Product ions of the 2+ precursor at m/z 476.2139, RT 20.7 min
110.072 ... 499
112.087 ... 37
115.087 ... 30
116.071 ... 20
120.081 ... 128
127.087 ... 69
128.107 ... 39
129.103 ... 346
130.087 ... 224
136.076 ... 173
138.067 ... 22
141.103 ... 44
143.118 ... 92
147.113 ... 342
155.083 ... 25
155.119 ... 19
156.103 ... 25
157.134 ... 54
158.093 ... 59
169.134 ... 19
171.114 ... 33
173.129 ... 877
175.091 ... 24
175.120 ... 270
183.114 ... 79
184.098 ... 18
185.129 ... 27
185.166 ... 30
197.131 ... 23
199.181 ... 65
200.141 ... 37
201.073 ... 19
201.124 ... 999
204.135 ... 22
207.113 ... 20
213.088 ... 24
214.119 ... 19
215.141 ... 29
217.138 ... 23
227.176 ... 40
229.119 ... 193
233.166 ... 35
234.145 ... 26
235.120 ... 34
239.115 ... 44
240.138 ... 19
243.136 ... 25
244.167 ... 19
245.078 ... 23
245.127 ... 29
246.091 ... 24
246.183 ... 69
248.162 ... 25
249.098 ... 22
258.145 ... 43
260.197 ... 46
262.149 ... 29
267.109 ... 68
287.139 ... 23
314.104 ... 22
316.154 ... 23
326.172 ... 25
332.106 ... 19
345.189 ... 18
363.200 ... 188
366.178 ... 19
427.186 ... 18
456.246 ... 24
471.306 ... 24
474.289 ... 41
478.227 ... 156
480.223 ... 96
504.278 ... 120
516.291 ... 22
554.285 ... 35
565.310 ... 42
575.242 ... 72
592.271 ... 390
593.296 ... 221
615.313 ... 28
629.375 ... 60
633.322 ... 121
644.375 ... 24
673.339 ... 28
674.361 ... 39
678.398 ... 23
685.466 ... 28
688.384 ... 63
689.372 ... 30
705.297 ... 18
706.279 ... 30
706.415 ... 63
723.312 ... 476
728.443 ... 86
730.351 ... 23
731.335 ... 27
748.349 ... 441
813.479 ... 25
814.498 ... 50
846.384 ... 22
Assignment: DLMNDTSR - very high, 99%
Modified residues: none
Cleavages seen: 6 of 7
Residues the ladder does not order: D1-L2
Fragment annotation: 112.09: R-NH3 immonium, 158.09: y1-NH3, 175.12: y1, 201.12: a2, 229.12: b2, 245.13: y2-NH3, 262.15: y2, 345.19: y3-H2O, 363.20: y3, 478.23: y4, 575.24: y5-NH3, 592.27: y5, 705.30: y6-H2O, 706.28: y6-NH3, 723.31: y6

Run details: The protease used was trypsin. The data were collected using HCD fragmentation.